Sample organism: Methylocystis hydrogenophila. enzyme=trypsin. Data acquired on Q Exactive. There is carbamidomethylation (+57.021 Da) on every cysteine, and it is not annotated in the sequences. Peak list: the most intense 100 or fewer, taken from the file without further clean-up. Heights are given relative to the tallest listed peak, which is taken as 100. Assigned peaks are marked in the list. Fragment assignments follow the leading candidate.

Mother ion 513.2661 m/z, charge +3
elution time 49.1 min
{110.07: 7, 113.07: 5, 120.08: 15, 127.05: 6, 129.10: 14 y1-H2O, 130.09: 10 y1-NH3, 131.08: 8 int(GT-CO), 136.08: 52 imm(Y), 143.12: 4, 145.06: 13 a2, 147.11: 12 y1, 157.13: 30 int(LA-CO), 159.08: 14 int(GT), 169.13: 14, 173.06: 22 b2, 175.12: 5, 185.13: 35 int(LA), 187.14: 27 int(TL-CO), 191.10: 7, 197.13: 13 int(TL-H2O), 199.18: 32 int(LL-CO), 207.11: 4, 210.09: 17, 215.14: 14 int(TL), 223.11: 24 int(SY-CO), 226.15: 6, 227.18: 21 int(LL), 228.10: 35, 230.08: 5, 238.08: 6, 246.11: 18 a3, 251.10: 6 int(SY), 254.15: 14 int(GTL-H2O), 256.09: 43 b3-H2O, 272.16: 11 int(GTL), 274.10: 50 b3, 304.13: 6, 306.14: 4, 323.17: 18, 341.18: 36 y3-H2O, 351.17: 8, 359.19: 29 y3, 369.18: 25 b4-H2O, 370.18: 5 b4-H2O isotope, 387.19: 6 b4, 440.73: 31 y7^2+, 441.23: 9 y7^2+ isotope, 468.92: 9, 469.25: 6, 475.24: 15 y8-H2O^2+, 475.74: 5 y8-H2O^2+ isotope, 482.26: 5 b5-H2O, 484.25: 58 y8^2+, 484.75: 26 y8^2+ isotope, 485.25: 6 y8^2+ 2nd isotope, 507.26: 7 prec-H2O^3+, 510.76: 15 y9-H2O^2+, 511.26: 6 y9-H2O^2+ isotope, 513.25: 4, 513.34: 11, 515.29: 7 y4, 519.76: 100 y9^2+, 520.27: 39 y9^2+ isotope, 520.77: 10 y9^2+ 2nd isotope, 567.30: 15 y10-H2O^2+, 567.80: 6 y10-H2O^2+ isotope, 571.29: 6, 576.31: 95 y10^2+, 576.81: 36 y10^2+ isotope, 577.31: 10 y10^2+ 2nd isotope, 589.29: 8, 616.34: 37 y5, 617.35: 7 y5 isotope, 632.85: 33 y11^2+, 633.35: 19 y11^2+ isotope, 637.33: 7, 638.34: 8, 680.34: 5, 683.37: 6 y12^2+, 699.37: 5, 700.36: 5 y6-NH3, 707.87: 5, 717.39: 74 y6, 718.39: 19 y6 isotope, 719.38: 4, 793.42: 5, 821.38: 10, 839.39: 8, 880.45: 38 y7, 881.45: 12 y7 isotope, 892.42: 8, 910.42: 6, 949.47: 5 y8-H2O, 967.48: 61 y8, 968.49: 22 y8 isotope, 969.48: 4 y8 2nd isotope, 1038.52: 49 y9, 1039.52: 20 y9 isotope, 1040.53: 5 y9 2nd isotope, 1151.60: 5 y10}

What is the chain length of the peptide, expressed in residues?
It contains 14 residues.

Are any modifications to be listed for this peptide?
No.

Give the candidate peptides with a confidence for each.
DGTLLASYTTRPDK 99%

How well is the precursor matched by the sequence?
Compared with the calculated m/z (513.2667), the error amounts to -1.2 ppm.

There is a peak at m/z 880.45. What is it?
The peak at m/z 880.45 comes from y7, that is, the last 7 residues (YTTRPDK), charge 1+.

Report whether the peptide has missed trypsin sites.
It has none.

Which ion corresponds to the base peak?
The annotation at m/z 519.76 is y9^2+, which stands for the last 9 residues (ASYTTRPDK), charge 2+.